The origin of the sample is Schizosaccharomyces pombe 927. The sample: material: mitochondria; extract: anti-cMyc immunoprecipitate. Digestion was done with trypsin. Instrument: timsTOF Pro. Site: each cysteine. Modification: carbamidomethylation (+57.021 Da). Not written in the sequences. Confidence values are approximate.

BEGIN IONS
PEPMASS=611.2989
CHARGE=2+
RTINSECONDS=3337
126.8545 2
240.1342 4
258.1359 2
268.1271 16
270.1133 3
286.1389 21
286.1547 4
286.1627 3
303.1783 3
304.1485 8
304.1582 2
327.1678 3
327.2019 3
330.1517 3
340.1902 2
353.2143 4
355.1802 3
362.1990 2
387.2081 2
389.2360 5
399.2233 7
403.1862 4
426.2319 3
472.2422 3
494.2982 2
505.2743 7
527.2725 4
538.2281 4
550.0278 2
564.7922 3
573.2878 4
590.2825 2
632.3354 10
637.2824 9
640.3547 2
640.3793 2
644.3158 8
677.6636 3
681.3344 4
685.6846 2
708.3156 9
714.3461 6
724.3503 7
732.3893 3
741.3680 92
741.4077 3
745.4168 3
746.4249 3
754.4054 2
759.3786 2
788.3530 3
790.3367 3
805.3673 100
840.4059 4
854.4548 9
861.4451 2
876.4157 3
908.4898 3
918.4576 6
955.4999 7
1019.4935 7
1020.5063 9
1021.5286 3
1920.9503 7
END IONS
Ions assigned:
304.1582	y2 +ER
637.2824	y4 +WM(ox)
708.3156	y5 +A
805.3673	y6 +P
403.1862	y6(2+)
918.4576	y7 +I
1019.4935	y8 +T
304.1485	b3 +TTT
286.1547	y2-H2O
644.3158	y5-CH4SO
741.3680	y6-CH4SO
788.3530	y6-NH3
854.4548	y7-CH4SO
955.4999	y8-CH4SO
286.1389	b3-H2O
399.2233	b4-H2O
Potential peptides:
1) TTTIPAWM(ox)ER - 0.99
Formula: C53H84N14O17S; Monoisotopic mass: 1220.5860 Da; Explained intensity: 62%; Bond coverage: 6 of 9; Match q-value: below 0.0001; Protein match: Uncharacterized protein C18G6.12c (SPAC18G6.12c, Q10111)